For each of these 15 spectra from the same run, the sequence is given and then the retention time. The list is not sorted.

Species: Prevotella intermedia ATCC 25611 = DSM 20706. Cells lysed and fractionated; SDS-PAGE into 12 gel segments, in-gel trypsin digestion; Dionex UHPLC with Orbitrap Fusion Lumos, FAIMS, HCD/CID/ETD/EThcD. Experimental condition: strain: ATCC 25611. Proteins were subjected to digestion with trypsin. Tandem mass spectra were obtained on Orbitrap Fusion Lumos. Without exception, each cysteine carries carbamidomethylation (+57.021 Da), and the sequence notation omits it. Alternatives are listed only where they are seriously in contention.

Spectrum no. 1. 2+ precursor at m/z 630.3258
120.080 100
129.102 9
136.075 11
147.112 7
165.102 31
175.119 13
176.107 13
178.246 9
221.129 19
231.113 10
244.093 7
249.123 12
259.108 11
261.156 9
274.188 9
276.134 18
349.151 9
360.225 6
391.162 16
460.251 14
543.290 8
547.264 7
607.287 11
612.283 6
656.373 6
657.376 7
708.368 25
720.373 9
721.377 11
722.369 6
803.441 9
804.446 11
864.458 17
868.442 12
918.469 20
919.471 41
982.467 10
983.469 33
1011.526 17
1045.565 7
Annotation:
y1 +K: 147.112
y2 +N: 261.156
y3 +V: 360.225
y6 +GYQ: 708.368
y8 +GV: 864.458
y9 +F: 1011.526
b2 +FT: 249.123
y1-H2O: 129.102
b2-H2O: 231.113
b9-NH3: 982.467
a2: 221.129
int(GYQ): 349.151
imm F: 120.080
imm Y: 136.075
Rank 1: FTFGVGYQVNK
Conf.: 99%
Could also be: n/a
Likely also present: FQDFLM[Oxidation]GEVR/2 at m/z 629.30, with y1 175.119, y2 274.188, b2 276.134, b3 391.162, y4 460.251, y5 607.287, y6 720.373
Recorded at 38.1 min

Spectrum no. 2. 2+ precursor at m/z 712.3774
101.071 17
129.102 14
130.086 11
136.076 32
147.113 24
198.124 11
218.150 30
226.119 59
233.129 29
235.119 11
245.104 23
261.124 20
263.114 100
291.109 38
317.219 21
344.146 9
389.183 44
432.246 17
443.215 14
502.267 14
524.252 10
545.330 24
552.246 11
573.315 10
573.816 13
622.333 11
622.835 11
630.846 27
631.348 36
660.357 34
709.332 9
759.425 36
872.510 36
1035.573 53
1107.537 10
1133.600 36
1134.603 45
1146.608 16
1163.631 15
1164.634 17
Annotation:
y1 +K: 147.113
y2 +A: 218.150
y3 +V: 317.219
y4 +D: 432.246
y5 +I: 545.330
y6 +D: 660.357
y7 +V: 759.425
y8 +L: 872.510
y9 +Y: 1035.573
y10 +Q: 1163.631
y11^2 +P: 630.846
b2 +YP: 261.124
b3 +Q: 389.183
b4 +Y: 552.246
b9: 1107.537
y1-H2O: 129.102
y1-NH3: 130.086
y10-NH3: 1146.608
y10-H2O^2: 573.315
y11-NH3^2: 622.333
a2: 233.129
a4: 524.252
int(PQ-CO): 198.124
int(PQ): 226.119
int(DID): 344.146
int(VDID): 443.215
int(PQYL): 502.267
imm Q: 101.071
imm Y: 136.076
y10-H2O^2 isotope: 573.816
y11-NH3^2 isotope: 622.835
y11^2 isotope: 631.348
y10 isotope: 1164.634
Rank 1: YPQYLVDIDVAK
Conf.: 99%
Could also be: n/a
Recorded at 43.3 min

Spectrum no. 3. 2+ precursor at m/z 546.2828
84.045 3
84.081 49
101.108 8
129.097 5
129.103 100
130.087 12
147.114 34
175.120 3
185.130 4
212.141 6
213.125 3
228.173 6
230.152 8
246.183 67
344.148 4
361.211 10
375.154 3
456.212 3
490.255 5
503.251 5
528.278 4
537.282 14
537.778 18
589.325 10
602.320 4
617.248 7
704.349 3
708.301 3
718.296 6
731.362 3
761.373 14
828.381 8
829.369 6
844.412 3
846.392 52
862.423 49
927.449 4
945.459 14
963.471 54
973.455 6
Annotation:
y1 +K: 147.114
y2 +V: 246.183
y3 +D: 361.211
y4 +E: 490.255
y5 +V: 589.325
y6 +D: 704.349
y7 +G: 761.373
y8 +T: 862.423
y9 +T: 963.471
b2 +KT: 230.152
b5 +TGD: 503.251
b6 +V: 602.320
b7 +E: 731.362
b8 +D: 846.392
b9 +V: 945.459
y1-H2O: 129.103
y1-NH3: 130.087
y2-H2O: 228.173
y8-H2O: 844.412
b2-H2O: 212.141
b2-NH3: 213.125
b8-H2O: 828.381
b8-NH3: 829.369
b9-H2O: 927.449
a1: 101.108
precursor-H2O^2: 537.282
precursor-NH3^2: 537.778
int(DVE): 344.148
int(TTGD): 375.154
imm E-H2O: 84.045
imm K-NH3: 84.081
Rank 1: KTTGDVEDVK
Conf.: 99%
Could also be: n/a
Recorded at 17.5 min

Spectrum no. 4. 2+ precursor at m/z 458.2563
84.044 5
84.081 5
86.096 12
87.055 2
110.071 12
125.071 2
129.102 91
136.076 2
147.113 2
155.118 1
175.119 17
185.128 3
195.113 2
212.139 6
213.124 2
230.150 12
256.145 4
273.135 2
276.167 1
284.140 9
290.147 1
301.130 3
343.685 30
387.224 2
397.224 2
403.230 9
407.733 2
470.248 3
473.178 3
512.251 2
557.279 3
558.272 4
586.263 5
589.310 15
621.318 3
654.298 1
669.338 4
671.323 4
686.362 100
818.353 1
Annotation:
y1 +R: 175.119
y2 +D: 290.147
y3 +I: 403.230
y4 +W: 589.310
y5 +P: 686.362
y5^2: 343.685
y6^2 +K: 407.733
b2 +TK: 230.150
y5-NH3: 669.338
b2-H2O: 212.139
b2-NH3: 213.124
int(PW-CO): 256.145
int(PW): 284.140
int(PWI): 397.224
int(PWID): 512.251
imm K-NH3: 84.081
imm L/I: 86.096
Rank 1: TKPWIDR
Conf.: 99%
Could also be: n/a
Likely also present: HYDGLLNSGHTR/3 at m/z 457.22, with y2 276.167, b2 301.130, y4 470.248, b4 473.178, y5 557.279, b5 586.263, y6 671.323
Recorded at 22.3 min

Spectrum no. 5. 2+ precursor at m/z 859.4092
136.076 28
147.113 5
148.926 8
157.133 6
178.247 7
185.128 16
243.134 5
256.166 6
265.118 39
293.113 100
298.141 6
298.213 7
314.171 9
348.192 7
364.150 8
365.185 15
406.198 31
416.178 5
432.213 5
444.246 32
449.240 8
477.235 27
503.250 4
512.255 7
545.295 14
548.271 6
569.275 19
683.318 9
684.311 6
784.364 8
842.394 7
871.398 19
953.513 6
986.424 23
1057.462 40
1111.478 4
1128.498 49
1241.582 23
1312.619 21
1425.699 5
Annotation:
y1 +K: 147.113
y3 +SM: 365.185
y4 +F: 512.255
y5 +G: 569.275
y6 +N: 683.318
y7 +T: 784.364
y8 +S: 871.398
y9 +D: 986.424
y10 +A: 1057.462
y11 +A: 1128.498
y12 +L: 1241.582
y13 +A: 1312.619
y14 +I: 1425.699
b2 +YE: 293.113
b3 +I: 406.198
b4 +A: 477.235
y11-NH3: 1111.478
a2: 265.118
a4: 449.240
int(IA-CO): 157.133
int(IA): 185.128
int(EI): 243.134
int(ALA): 256.166
int(IAL): 298.213
int(EIA): 314.171
imm Y: 136.076
Rank 1: YEIALAADSTNGFSMK
Conf.: 99%
Could also be: n/a
Recorded at 43.0 min

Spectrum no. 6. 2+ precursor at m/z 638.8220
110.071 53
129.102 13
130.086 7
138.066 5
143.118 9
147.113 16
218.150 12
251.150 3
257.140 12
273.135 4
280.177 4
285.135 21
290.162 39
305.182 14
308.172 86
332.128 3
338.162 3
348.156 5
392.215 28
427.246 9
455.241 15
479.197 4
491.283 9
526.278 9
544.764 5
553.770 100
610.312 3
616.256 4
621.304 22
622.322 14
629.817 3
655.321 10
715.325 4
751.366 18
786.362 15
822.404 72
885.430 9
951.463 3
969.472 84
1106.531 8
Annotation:
y1 +K: 147.113
y2 +A: 218.150
y3 +S: 305.182
y4 +S: 392.215
y5 +V: 491.283
y6 +M: 622.322
y7 +E: 751.366
y8 +A: 822.404
y9 +F: 969.472
y10 +H: 1106.531
y10^2: 553.770
y11^2 +L: 610.312
b3 +GLH: 308.172
b4 +F: 455.241
b5 +A: 526.278
b6 +E: 655.321
b7 +M: 786.362
b8 +V: 885.430
y1-H2O: 129.102
y1-NH3: 130.086
y9-H2O: 951.463
y10-H2O^2: 544.764
b3-H2O: 290.162
a2: 143.118
a3: 280.177
a4: 427.246
precursor-H2O^2: 629.817
int(LH): 251.150
int(HF-CO): 257.140
int(HF): 285.135
int(AEM): 332.128
int(FAE): 348.156
int(FAEM): 479.197
imm H: 110.071
Rank 1: GLHFAEMVSSAK
Conf.: 99%
Could also be: n/a
Recorded at 30.7 min

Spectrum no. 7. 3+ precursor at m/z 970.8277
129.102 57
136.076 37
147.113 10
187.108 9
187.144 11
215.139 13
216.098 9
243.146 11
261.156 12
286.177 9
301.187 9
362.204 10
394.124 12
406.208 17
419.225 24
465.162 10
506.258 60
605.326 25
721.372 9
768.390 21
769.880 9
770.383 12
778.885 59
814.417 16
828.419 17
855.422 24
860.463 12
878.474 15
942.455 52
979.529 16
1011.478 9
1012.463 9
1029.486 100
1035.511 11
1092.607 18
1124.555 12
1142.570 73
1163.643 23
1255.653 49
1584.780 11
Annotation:
y1 +K: 147.113
y2 +N: 261.156
y3 +T: 362.204
y4 +G: 419.225
y5 +S: 506.258
y6 +V: 605.326
y7 +Y: 768.390
y8 +S: 855.422
y9 +S: 942.455
y10 +S: 1029.486
y11 +L: 1142.570
y12 +L: 1255.653
y15 +DDV: 1584.780
b3 +GGK: 243.146
b4 +Y: 406.208
b9: 878.474
b10 +T: 979.529
b11 +L: 1092.607
b12 +A: 1163.643
b14^2 +YD: 721.372
b15^2 +D: 778.885
b16^2 +V: 828.419
y1-H2O: 129.102
y10-H2O: 1011.478
y10-NH3: 1012.463
y11-H2O: 1124.555
b9-H2O: 860.463
b15-H2O^2: 769.880
int(VS): 187.108
int(TL-CO): 187.144
int(TL): 215.139
int(TN): 216.098
int(TLA): 286.177
int(YDD): 394.124
int(AYDD): 465.162
imm Y: 136.076
b15-H2O^2 isotope: 770.383
Rank 1: GGKYGSTKVTLAYDDVLLSSSYVSGTNK
Conf.: 99%
Could also be: n/a
Recorded at 39.0 min

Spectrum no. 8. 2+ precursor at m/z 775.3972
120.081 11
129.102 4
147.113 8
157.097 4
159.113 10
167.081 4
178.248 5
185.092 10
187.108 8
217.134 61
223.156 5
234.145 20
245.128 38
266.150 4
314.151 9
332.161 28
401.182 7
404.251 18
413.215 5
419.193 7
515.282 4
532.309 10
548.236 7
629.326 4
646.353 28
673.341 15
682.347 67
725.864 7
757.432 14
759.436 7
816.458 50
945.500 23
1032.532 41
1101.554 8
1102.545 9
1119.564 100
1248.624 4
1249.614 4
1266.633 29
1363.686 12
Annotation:
y1 +K: 147.113
y2 +S: 234.145
y4 +GL: 404.251
y5 +Q: 532.309
y6 +N: 646.353
y7 +I: 759.436
y8 +G: 816.458
y9 +E: 945.500
y10 +S: 1032.532
y11 +S: 1119.564
y12 +F: 1266.633
y13 +P: 1363.686
y13^2: 682.347
y14^2 +S: 725.864
b2 +VS: 187.108
y1-H2O: 129.102
y5-NH3: 515.282
y6-NH3: 629.326
y11-H2O: 1101.554
y11-NH3: 1102.545
y12-H2O: 1248.624
y12-NH3: 1249.614
y13-H2O^2: 673.341
b3-H2O: 266.150
b4-H2O: 413.215
a2: 159.113
int(SP-CO): 157.097
int(SP-H2O): 167.081
int(SP): 185.092
int(PF-CO): 217.134
int(PF): 245.128
int(SPF-H2O): 314.151
int(SPF): 332.161
int(SPFS): 419.193
int(PFSSE): 548.236
imm F: 120.081
Rank 1: VSPFSSEGINQGLSK
Conf.: 99%
Could also be: n/a
Recorded at 33.9 min

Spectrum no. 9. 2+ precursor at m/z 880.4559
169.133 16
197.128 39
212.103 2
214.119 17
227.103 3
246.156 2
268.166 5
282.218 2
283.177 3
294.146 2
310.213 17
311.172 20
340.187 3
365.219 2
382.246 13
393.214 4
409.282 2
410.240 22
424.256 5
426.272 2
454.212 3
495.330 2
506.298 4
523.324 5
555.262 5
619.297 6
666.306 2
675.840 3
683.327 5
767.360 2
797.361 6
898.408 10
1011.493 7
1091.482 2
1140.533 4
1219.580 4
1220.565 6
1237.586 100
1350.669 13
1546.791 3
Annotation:
y3 +CFK: 454.212
y4 +T: 555.262
y6 +NQ: 797.361
y7 +T: 898.408
y8 +I: 1011.493
y9 +E: 1140.533
y10 +P: 1237.586
y10^2: 619.297
y11 +I: 1350.669
y11^2: 675.840
y13 +PV: 1546.791
b2 +VN: 214.119
b3 +P: 311.172
b4 +V: 410.240
b5 +I: 523.324
y10-H2O: 1219.580
y10-NH3: 1220.565
b3-NH3: 294.146
b4-NH3: 393.214
b5-NH3: 506.298
a3: 283.177
a4: 382.246
a5: 495.330
int(PV-CO): 169.133
int(PV): 197.128
int(NP): 212.103
int(PE): 227.103
int(PVI): 310.213
int(IPE): 340.187
int(NPVI): 424.256
Rank 1: VNPVIPEITNQTCFK
Conf.: 99%
Could also be: n/a
Recorded at 41.8 min

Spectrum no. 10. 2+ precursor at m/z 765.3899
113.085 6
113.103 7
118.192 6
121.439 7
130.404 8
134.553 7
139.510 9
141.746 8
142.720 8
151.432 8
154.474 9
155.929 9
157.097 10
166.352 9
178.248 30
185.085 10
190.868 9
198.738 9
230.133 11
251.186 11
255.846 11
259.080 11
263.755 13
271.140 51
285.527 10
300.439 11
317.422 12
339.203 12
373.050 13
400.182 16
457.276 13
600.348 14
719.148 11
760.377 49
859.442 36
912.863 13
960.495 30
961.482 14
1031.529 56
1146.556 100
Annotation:
y5: 600.348
y6 +C: 760.377
y7 +V: 859.442
y8 +T: 960.495
y9 +A: 1031.529
y10 +D: 1146.556
b2 +VG: 157.097
b3 +N: 271.140
int(GNID): 400.182
Rank 1: VGNIDATVCAERPK
Conf.: 99%
Could also be: n/a
Recorded at 24.8 min

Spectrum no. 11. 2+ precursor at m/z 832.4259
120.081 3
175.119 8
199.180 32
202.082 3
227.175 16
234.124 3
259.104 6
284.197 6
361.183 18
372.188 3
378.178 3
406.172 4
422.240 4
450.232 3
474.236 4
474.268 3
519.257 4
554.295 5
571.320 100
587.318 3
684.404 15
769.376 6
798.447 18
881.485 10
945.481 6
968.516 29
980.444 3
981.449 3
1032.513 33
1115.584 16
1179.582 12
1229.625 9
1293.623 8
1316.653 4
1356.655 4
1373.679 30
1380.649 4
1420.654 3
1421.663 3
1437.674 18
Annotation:
y1 +R: 175.119
y3 +GE: 361.183
y4 +L: 474.268
y5 +P: 571.320
y6 +L: 684.404
y7 +N: 798.447
y8 +M[Oxidation]: 945.481
y9 +S: 1032.513
y10 +F: 1179.582
y11 +N: 1293.623
y12 +S: 1380.649
y13 +G: 1437.674
b2 +IL: 227.175
b3 +G: 284.197
b9: 980.444
y5-NH3: 554.295
y8-CH4SO: 881.485
y9-CH4SO: 968.516
y10-CH4SO: 1115.584
y11-CH4SO: 1229.625
y12-CH4SO: 1316.653
y13-CH4SO: 1373.679
y13-NH3: 1420.654
a2: 199.180
int(SN): 202.082
int(GSN): 259.104
int(LGSN): 372.188
int(GSNF): 406.172
imm F: 120.081
b9 isotope: 981.449
y13-NH3 isotope: 1421.663
Rank 1: ILGSNFSM[Oxidation]NLPLGER
Conf.: 99%
Could also be: n/a
Recorded at 41.9 min

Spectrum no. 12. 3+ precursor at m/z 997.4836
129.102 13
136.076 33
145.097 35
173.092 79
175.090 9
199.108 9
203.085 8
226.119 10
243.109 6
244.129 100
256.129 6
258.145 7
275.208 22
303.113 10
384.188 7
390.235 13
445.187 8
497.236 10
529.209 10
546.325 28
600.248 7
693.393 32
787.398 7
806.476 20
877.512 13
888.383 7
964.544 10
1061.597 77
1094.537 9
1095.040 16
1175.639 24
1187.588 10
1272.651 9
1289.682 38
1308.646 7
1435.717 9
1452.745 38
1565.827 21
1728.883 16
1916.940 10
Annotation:
y2 +KK: 275.208
y3 +D: 390.235
y5 +GV: 546.325
y6 +F: 693.393
y7 +L: 806.476
y8 +A: 877.512
y9 +S: 964.544
y10 +P: 1061.597
y11 +N: 1175.639
y12 +N: 1289.682
y13 +Y: 1452.745
y14 +L: 1565.827
y15 +Y: 1728.883
y17 +GM: 1916.940
y20^2 +AAE: 1094.537
y22^2 +SV: 1187.588
y25^2 +GNA: 1308.646
b2 +TA: 173.092
b3 +A: 244.129
y1-H2O: 129.102
y12-NH3: 1272.651
y13-NH3: 1435.717
b3-H2O: 226.119
b6-NH3: 529.209
b7-NH3: 600.248
a2: 145.097
int(AM-CO): 175.090
int(AM): 203.085
int(GNA): 243.109
int(PSA): 256.129
int(ASV): 258.145
int(MGN): 303.113
imm Y: 136.076
y20^2 isotope: 1095.040
Rank 1: TAAMGNASVAAEGMYLYNNPSALFGVDKK
Conf.: 99%
Could also be: n/a
Recorded at 47.9 min

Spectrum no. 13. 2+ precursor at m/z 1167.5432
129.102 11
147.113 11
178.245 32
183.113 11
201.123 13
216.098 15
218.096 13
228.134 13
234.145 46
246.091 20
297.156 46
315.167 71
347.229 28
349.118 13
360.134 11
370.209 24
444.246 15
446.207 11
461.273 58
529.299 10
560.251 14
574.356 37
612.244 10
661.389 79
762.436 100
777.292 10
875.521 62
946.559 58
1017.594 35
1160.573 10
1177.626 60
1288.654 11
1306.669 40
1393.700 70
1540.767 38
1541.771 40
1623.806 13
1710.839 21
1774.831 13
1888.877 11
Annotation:
y1 +K: 147.113
y2 +S: 234.145
y3 +L: 347.229
y4 +N: 461.273
y5 +L: 574.356
y6 +S: 661.389
y7 +T: 762.436
y8 +L: 875.521
y9 +A: 946.559
y10 +A: 1017.594
y11 +C: 1177.626
y12 +E: 1306.669
y13 +S: 1393.700
y14 +F: 1540.767
y16 +SM[Oxidation]: 1774.831
y17 +N: 1888.877
b2 +VT: 201.123
b3 +N: 315.167
b4 +M: 446.207
b5 +N: 560.251
y1-H2O: 129.102
y4-NH3: 444.246
y12-H2O: 1288.654
y15-CH4SO: 1623.806
y16-CH4SO: 1710.839
b2-H2O: 183.113
b3-H2O: 297.156
b7-NH3: 777.292
int(TN): 216.098
int(NM-CO): 218.096
int(LN): 228.134
int(NM): 246.091
int(NSM[Oxidation]): 349.118
int(NMN): 360.134
y14 isotope: 1541.771
Rank 1: VTNMNSM[Oxidation]FSECAALTSLNLSK
Conf.: 99%
Could also be: n/a
Recorded at 44.7 min

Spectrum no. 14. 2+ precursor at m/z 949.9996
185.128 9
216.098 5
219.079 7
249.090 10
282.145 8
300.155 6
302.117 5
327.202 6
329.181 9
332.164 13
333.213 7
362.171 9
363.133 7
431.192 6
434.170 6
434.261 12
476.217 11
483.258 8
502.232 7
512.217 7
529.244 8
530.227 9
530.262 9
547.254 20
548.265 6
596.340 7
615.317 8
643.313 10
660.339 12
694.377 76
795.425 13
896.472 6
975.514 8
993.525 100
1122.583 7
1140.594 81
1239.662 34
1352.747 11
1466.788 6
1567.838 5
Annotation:
y3 +SVK: 333.213
y4 +T: 434.261
y6 +PY: 694.377
y7 +T: 795.425
y8 +T: 896.472
y9 +P: 993.525
y10 +F: 1140.594
y11 +V: 1239.662
y12 +L: 1352.747
y13 +N: 1466.788
y14 +T: 1567.838
b2 +IA: 185.128
b3 +M[Oxidation]: 332.164
b5 +TN: 547.254
b6 +L: 660.339
y9-H2O: 975.514
y10-H2O: 1122.583
b5-CH4SO: 483.258
b5-H2O: 529.244
b5-NH3: 530.227
b6-CH4SO: 596.340
b6-NH3: 643.313
int(TN): 216.098
int(AM[Oxidation]): 219.079
int(M[Oxidation]T): 249.090
int(PTT-H2O): 282.145
int(PTT): 300.155
int(NLV): 327.202
int(TNL): 329.181
int(TPY): 362.171
int(M[Oxidation]TN): 363.133
int(AM[Oxidation]TN): 434.170
int(M[Oxidation]TNL): 476.217
Rank 1: IAM[Oxidation]TNLVFPTTPYTSVK
Conf.: 99%
Could also be: n/a
Recorded at 43.8 min

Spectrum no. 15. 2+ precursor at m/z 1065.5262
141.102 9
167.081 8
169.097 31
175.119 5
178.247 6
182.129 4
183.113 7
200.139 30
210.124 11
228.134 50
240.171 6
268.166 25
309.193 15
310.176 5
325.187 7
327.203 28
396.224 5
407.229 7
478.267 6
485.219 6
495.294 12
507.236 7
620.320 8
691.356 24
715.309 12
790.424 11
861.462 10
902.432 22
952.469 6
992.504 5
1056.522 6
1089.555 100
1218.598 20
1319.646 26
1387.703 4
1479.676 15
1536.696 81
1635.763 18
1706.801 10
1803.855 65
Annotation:
y1 +R: 175.119
y4 +CTA: 507.236
y5 +L: 620.320
y6 +A: 691.356
y7 +V: 790.424
y8 +A: 861.462
y9 +M: 992.504
y10 +P: 1089.555
y11 +E: 1218.598
y12 +T: 1319.646
y13 +C: 1479.676
y14 +G: 1536.696
y15 +V: 1635.763
y16 +A: 1706.801
y17 +P: 1803.855
y17^2: 902.432
b2 +QV: 228.134
b3 +V: 327.203
b5 +PA: 495.294
b2-H2O: 210.124
b3-H2O: 309.193
b3-NH3: 310.176
b4-NH3: 407.229
b5-NH3: 478.267
a2: 200.139
precursor-H2O^2: 1056.522
int(PA-CO): 141.102
int(PA): 169.097
int(VPA): 268.166
int(PAVG): 325.187
int(PAVGC): 485.219
Rank 1: QVVPAVGCTEPMAVALCTAR
Conf.: 99%
Could also be: n/a
Recorded at 44.2 min